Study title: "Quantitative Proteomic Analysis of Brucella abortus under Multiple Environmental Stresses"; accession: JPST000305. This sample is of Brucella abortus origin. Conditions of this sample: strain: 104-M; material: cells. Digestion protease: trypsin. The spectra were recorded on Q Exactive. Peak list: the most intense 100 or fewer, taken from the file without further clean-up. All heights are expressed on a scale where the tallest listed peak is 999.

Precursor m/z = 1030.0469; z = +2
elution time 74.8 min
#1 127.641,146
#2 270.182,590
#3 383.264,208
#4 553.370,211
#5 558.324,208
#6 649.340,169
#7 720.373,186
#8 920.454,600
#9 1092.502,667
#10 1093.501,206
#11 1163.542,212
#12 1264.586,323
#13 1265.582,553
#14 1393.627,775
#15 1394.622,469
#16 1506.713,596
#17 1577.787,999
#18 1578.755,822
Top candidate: LGVLVAIETAGDAEAAQAFGR
Conf.: confident
PTMs: none
Chemical formula: C90H147N25O30
Monoisotopic mass: 2058.0746 Da
Error: +2.3 ppm
Backbone bonds with an ion: 10 of 20
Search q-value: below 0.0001
Protein's organism: Brucella abortus
Order taken from the database: L1-V3, V5-A6, G11-D12, A13-E14, A16-R21
Marked peaks: 270.182 is b3 | 383.264 is b4 | 553.370 is b6 | 649.340 is y6 | 720.373 is y7 | 920.454 is y9 | 1092.502 is y11 | 1093.501 is y11 iso1 | 1163.542 is y12 | 1264.586 is y13 | 1393.627 is y14 | 1394.622 is y14 iso1 | 1506.713 is y15